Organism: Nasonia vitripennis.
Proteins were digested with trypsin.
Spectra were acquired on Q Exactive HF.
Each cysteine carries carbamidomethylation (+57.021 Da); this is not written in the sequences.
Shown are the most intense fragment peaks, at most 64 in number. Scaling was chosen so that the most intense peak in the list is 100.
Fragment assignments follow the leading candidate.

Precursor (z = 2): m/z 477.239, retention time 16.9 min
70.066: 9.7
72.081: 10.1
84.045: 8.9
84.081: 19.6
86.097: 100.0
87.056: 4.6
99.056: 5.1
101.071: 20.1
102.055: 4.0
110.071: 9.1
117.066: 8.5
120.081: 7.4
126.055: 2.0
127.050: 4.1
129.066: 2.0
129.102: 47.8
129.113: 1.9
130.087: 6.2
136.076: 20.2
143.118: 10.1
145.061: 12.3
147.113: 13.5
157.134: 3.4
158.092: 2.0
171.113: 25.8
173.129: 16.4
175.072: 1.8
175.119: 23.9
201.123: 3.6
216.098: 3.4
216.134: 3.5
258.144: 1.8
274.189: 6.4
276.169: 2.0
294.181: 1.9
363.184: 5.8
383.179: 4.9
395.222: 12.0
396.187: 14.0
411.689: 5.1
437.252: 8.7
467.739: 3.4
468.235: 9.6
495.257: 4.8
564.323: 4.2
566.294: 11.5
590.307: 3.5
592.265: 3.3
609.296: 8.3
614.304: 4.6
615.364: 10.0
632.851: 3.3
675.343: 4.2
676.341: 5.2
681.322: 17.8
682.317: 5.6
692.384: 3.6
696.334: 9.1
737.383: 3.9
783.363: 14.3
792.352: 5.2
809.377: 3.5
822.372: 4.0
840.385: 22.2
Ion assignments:
147.113,y(1)
294.181,y(2)
495.257,y(4)
609.296,y(5)
696.334,y(6)
783.363,y(7)
840.385,y(8)
171.113,b(2)
258.144,b(3)
129.102,y(1)-H2O
130.087,y(1)-NH3
276.169,y(2)-H2O
383.179,y(7)-H2O++
822.372,y(8)-H2O
411.689,y(8)-H2O++
143.118,a(2)
468.235,p-H2O++
84.081,immonium K-NH3
86.097,immonium L/I
87.056,immonium N
120.081,immonium F
Top candidate: LGSSNSNFK
Certainty: very high
Backbone bonds with an ion: 7 of 8; Source protein: RRM domain-containing protein (A0A7M6UUY5); Residues: 196-204; Species: Nasonia vitripennis; Neutral mass: 952.463 Da; Residues whose order the peaks leave open: S6-N7